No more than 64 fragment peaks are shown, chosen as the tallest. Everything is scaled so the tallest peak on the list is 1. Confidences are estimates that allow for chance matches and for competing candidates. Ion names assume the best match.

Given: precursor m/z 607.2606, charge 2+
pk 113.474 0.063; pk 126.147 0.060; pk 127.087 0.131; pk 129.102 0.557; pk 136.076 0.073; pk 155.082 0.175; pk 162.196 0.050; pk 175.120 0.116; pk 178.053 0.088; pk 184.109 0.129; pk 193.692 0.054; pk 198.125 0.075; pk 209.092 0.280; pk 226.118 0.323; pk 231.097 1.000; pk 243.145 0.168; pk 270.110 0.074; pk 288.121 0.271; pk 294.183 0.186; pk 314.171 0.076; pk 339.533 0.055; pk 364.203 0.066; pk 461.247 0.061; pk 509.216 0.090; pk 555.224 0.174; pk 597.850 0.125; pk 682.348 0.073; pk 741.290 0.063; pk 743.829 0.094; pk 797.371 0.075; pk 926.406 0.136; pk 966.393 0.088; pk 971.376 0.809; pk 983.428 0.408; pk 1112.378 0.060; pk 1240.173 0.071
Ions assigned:
175.12	y1
797.37	y6
926.41	y7
983.43	y8
231.10	b2
288.12	b3
270.11	b3-H2O
Possible sequences:
1) ETGEM(+15.99)FVNDR, 0.90
Mods: oxidation on M5; Formula: C49H76N14O20S; Mass error: -1.2 ppm; Matched intensity: 33%; Bonds covered: 4 of 9; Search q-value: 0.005; From protein: Protocadherin gamma-C3 (PCDHGC3, Q9UN70); Organism: Homo sapiens; Precursor neutral mass: 1212.507 Da; Order taken from the database: E1-T2, M5-D9

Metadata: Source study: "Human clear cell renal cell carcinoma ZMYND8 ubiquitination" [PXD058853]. The sample derives from Homo sapiens. Recorded for this sample: strain: HEK293T; material: cell lysate immunoprecipitate; genotype: overexpression of tagged ZMYND8, ubiquitin and SPOP. The protease used was trypsin. Measured on LTQ Orbitrap Elite. Charge deconvolution was applied to those fragments whose charge was readable.